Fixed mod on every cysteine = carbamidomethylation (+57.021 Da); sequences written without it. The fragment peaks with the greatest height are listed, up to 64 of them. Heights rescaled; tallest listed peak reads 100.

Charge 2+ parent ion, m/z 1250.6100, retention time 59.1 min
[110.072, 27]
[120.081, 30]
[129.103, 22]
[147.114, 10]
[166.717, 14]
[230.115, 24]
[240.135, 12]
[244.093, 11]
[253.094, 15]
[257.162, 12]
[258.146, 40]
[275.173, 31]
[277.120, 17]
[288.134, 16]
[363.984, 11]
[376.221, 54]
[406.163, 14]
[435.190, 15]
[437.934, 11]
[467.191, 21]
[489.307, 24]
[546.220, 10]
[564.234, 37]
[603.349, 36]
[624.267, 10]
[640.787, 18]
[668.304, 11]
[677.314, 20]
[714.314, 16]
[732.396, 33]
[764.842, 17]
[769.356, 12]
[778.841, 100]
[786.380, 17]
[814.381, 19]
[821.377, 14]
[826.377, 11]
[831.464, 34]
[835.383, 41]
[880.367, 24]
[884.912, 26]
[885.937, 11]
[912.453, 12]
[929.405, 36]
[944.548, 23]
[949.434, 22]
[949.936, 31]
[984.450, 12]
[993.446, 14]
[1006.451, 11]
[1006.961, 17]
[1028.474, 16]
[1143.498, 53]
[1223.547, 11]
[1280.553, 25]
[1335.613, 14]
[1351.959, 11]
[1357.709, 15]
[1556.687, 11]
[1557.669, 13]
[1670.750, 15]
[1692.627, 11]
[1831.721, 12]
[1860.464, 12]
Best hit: ASFEELHDVDHFEIVENLTQK
ID confidence: 99%
Next best: none
Elemental formula: C111H166N28O38
Theoretical neutral mass: 2499.1918 Da
Precursor mass error: +5.5 ppm
Explained intensity: 80%
Order not shown by the fragments: A1-E4
Annotated peaks: {"b13++": 778.841, "y3+": 376.221, "b10+": 1143.498, "b14++": 835.383, "y2-NH3+": 258.146, "b5+": 564.234, "b8+": 929.405, "y5+": 603.349, "y7+": 831.464, "y6+": 732.396, "y2+": 275.173, "b16++ isotope": 949.936, "imm. F": 120.081, "imm. H": 110.072, "b15++": 884.912, "b11+": 1280.553, "int(TQ)": 230.115, "y4+": 489.307, "y8+": 944.548, "y1-H2O+": 129.103, "b16++": 949.434, "int(HDVD)": 467.191, "b6+": 677.314, "b7+": 814.381, "b11++": 640.787, "a7+": 786.380, "b17++ isotope": 1006.961, "int(FE)": 277.120, "b9+": 1028.474, "b3-H2O+": 288.134, "b12++": 714.314, "int(HD)": 253.094, "y11+": 1357.709, "b4+": 435.190, "int(FEE)": 406.163, "y2-H2O+": 257.162, "y15++": 912.453, "b17++": 1006.451, "b13+": 1556.687, "int(EN)": 244.093, "b14-H2O++": 826.377, "b5-H2O+": 546.220, "y1+": 147.114}

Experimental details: Sample organism: Homo sapiens. The sample: clinical group: histologically normal; time: adult; material: liver; extract: basic reversed-phase peptide fractionation; method: basic reversed-phase fractionation, LTQ Orbitrap Velos; fraction: 08. Enzyme used for proteolysis: trypsin. Fragmentation by HCD.